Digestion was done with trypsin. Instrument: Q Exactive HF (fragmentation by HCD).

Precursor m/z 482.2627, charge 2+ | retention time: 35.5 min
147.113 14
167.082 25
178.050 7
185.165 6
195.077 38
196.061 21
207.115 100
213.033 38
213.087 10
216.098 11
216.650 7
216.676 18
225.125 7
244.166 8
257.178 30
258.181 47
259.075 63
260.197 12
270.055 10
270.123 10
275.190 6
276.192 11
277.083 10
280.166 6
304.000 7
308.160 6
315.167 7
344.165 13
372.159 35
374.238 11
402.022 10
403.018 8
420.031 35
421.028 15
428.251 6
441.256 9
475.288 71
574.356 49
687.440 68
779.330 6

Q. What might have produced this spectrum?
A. EM(+15.99)LVTNLK, 99%

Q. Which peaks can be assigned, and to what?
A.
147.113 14 y_1+
167.082 25 ?
178.050 7 ?
185.165 6 ?
195.077 38 ?
196.061 21 ?
207.115 100 ?
213.033 38 ?
213.087 10 b_2-CH4SO+
216.098 11 ?
216.650 7 ?
216.676 18 ?
225.125 7 ?
244.166 8 ?
257.178 30 ?
258.181 47 ?
259.075 63 b_2-H2O+
260.197 12 y_2+
270.055 10 ?
270.123 10 ?
275.190 6 ?
276.192 11 ?
277.083 10 b_2+
280.166 6 ?
304.000 7 ?
308.160 6 ?
315.167 7 int(VTN)
344.165 13 ?
372.159 35 b_3-H2O+
374.238 11 y_3+
402.022 10 ?
403.018 8 ?
420.031 35 ?
421.028 15 ?
428.251 6 int(LVTN)
441.256 9 ?
475.288 71 y_4+
574.356 49 y_5+
687.440 68 y_6+
779.330 6 ?